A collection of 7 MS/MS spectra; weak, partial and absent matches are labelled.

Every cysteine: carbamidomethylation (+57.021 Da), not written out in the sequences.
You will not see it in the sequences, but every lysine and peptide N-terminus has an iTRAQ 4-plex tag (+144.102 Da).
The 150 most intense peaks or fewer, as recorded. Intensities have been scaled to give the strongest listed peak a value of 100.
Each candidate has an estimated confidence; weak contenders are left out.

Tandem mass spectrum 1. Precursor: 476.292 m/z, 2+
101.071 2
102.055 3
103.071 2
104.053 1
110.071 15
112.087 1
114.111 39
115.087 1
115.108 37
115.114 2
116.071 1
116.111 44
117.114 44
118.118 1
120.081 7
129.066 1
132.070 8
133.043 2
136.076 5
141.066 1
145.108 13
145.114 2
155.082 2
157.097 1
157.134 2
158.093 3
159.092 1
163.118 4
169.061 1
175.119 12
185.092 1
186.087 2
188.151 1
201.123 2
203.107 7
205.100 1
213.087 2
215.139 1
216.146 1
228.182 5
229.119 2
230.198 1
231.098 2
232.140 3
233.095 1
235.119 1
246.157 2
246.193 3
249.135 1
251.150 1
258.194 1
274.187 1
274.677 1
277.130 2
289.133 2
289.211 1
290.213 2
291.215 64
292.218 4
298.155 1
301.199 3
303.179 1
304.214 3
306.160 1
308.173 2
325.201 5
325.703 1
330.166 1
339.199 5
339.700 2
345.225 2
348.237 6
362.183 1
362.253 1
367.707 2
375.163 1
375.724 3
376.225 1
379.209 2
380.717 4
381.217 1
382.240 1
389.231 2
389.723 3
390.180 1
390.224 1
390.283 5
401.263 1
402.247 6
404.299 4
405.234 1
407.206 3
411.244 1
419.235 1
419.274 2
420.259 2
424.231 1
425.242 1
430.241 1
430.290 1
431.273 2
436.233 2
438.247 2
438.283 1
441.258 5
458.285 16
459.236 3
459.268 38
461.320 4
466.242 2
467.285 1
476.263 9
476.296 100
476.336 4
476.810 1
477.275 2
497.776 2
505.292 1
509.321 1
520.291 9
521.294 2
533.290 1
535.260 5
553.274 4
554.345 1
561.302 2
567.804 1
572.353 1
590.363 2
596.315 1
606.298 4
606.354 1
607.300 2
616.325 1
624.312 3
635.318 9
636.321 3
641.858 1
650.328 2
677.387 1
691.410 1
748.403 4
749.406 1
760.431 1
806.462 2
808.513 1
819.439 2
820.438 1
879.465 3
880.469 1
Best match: no confident match

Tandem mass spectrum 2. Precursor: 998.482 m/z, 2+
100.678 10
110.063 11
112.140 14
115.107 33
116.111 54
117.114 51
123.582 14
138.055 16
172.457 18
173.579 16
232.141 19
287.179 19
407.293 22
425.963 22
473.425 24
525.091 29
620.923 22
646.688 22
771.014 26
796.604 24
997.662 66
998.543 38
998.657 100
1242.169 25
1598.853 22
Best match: none found

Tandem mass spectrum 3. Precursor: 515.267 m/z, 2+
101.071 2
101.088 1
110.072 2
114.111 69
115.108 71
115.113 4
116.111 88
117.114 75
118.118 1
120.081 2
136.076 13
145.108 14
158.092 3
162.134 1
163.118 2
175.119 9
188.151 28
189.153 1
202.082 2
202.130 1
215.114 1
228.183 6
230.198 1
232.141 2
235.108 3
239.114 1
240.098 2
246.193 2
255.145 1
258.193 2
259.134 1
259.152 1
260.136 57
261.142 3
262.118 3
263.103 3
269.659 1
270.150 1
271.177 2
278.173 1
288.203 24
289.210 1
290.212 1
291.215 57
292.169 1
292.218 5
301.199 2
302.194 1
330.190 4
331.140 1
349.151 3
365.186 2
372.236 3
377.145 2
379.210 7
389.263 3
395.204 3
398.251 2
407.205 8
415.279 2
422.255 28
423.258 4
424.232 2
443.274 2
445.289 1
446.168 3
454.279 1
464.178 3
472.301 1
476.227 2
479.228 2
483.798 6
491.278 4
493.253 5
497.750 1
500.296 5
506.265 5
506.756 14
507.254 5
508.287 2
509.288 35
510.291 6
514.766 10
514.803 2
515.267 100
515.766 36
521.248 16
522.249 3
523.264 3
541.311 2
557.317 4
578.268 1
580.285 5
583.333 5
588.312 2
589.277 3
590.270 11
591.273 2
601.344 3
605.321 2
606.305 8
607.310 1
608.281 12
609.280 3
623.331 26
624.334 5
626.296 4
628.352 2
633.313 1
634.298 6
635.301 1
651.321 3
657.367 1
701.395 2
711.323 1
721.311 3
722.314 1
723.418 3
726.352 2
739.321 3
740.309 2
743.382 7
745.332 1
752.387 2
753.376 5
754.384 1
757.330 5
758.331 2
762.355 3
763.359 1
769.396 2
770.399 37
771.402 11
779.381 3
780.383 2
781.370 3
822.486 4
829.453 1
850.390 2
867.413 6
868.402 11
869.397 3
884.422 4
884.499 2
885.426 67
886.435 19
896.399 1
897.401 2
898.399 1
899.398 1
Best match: no peptide assigned

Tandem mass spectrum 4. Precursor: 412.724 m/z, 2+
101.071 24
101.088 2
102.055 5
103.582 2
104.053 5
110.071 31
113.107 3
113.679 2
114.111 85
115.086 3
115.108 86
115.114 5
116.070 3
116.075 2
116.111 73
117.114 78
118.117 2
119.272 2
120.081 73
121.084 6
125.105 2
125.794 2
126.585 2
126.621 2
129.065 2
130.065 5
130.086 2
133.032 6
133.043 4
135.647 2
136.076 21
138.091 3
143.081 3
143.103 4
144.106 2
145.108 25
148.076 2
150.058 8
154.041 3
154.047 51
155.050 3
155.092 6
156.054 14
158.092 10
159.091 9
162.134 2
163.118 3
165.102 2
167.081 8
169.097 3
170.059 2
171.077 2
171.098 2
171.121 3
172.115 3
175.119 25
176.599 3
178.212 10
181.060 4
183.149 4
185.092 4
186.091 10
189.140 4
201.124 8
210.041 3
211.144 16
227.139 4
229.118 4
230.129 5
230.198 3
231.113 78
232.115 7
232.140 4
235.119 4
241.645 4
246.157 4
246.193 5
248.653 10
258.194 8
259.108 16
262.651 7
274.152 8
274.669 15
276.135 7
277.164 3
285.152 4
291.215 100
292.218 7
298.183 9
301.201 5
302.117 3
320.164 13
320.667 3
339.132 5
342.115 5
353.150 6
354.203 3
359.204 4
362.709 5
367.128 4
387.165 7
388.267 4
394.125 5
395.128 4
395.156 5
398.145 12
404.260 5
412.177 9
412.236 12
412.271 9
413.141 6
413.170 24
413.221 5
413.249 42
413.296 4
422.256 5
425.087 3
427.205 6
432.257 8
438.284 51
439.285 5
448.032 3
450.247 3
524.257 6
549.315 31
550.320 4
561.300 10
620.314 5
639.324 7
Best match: no peptide assigned

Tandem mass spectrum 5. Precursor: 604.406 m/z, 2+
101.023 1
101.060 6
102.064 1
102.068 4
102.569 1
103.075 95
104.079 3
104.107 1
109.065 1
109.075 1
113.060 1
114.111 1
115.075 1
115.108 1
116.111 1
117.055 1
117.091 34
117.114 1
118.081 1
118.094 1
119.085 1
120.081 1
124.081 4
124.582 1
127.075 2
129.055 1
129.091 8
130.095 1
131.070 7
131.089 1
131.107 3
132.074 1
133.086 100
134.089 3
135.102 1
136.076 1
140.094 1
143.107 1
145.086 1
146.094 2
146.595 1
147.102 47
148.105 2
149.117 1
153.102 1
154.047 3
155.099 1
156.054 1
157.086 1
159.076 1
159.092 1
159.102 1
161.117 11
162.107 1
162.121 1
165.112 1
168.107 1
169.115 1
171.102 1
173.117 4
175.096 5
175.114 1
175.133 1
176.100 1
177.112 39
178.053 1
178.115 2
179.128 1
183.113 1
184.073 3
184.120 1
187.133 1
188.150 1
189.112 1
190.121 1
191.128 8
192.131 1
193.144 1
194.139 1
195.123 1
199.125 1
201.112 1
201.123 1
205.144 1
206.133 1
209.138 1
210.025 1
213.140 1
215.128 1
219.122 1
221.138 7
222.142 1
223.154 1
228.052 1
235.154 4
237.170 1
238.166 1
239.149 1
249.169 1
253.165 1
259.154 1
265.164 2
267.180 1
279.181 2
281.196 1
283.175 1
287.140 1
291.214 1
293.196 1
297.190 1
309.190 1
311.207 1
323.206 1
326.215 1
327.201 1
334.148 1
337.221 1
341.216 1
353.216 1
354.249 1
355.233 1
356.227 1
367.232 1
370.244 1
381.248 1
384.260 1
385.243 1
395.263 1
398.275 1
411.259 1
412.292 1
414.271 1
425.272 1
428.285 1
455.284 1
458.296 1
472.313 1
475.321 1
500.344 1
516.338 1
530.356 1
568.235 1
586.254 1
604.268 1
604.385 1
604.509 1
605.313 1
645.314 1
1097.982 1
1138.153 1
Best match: unknown

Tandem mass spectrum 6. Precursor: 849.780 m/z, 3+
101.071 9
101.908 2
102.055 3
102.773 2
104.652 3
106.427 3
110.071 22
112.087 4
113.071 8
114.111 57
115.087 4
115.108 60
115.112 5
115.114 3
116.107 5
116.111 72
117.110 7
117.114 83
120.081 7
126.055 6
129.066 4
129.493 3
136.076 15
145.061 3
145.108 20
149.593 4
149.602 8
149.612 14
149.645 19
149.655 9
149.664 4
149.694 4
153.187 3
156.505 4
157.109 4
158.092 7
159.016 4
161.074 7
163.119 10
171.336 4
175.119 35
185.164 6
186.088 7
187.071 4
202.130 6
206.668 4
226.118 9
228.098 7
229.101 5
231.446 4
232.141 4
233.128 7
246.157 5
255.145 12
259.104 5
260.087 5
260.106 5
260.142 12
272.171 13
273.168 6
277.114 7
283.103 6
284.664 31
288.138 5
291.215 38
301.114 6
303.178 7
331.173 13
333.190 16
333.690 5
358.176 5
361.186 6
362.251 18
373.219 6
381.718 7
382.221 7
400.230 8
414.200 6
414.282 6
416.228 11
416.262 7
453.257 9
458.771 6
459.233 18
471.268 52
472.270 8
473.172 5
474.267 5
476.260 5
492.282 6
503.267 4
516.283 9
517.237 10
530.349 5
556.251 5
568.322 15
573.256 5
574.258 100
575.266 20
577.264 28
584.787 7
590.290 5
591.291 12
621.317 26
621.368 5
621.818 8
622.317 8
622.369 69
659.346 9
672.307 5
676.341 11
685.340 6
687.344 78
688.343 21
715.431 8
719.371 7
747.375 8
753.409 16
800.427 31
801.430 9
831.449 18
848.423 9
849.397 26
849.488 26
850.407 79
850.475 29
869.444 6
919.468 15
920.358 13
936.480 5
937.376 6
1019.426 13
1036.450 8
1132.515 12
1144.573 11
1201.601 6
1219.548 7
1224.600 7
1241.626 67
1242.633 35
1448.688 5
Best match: unidentified

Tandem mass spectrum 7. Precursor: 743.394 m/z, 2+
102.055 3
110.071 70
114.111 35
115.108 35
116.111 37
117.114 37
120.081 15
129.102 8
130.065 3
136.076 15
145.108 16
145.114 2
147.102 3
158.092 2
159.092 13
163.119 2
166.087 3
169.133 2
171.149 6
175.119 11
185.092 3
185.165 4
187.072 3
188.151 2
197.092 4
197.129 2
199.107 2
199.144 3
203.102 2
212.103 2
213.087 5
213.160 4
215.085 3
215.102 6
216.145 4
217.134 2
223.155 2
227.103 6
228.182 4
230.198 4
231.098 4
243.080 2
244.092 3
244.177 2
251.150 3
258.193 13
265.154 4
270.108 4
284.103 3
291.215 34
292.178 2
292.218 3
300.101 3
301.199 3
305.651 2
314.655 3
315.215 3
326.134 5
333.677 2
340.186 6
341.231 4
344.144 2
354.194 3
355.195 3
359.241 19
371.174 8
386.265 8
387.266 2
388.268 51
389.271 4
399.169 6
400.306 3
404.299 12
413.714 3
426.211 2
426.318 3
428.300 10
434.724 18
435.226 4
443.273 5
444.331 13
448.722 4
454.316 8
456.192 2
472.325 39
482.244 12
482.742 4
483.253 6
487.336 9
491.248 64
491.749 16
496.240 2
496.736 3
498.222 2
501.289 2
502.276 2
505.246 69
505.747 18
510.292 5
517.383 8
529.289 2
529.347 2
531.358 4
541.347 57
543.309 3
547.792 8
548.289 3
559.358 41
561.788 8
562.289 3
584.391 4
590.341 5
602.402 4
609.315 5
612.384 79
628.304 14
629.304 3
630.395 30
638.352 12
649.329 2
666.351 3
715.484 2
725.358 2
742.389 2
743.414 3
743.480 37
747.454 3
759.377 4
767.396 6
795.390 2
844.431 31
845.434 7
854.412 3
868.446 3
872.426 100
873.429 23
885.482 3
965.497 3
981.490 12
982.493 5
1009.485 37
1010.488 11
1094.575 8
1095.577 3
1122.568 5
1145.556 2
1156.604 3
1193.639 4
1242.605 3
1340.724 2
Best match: none found

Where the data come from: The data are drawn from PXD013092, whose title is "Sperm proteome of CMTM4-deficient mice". The sample under study is from Mus musculus. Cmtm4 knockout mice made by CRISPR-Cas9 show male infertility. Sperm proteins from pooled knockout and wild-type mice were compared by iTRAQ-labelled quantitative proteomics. Pooled sperm proteins reduced with DTT, alkylated with iodoacetamide, trypsin digested overnight, iTRAQ labelled; analysed on a Q Exactive. Recorded for this sample: material: sperm; itraq mix: Cmtm4 knockout and wild type. Proteins were proteolysed with trypsin. Acquired on Q Exactive.